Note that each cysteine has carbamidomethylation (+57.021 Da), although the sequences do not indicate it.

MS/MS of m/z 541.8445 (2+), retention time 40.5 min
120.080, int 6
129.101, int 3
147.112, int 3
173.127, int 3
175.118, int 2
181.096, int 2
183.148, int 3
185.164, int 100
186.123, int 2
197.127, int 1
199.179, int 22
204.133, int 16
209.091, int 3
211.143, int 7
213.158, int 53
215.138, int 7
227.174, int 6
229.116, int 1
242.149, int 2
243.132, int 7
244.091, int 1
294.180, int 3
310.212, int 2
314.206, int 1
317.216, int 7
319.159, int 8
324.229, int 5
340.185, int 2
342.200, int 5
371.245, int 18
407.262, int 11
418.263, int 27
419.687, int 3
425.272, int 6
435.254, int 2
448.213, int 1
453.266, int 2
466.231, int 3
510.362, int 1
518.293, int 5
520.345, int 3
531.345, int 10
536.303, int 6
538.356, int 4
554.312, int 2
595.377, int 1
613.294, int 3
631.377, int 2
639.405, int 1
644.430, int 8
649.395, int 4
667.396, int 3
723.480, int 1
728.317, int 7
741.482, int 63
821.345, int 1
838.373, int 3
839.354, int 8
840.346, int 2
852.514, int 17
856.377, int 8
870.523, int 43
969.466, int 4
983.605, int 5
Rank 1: VIEPLITLGK (confidence 99%)
Modified residues: none; Molecular formula: C51H91N11O14; Theoretical neutral mass: 1081.6747 Da; Precursor mass error: -0.2 ppm; Intensity explained: 80%; Bond coverage: 9 of 9; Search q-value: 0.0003
Assignments: a2 at 185.164, y7 at 741.482, b2 at 213.158, y8 at 870.523, y4 at 418.263, internal LI-CO at 199.179, y7²⁺ at 371.245, y8-H2O at 852.514, y2 at 204.133, y5 at 531.345, y6 at 644.430, y3 at 317.216, internal IE at 243.132, internal PL at 211.143, internal IT at 215.138, internal LI at 227.174, internal PLIT at 425.272, y9 at 983.605, b3 at 342.200, internal PLI at 324.229, internal PLITL at 538.356, y1 at 147.112, internal PL-CO at 183.148, y1-H2O at 129.101, internal IEPL at 453.266, y2-H2O at 186.123, internal IEP at 340.185, internal PLITLG at 595.377, internal IT-H2O at 197.127, a3 at 314.206

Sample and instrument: Proteolysis: trypsin. Instrument: Orbitrap Exploris 480, HCD.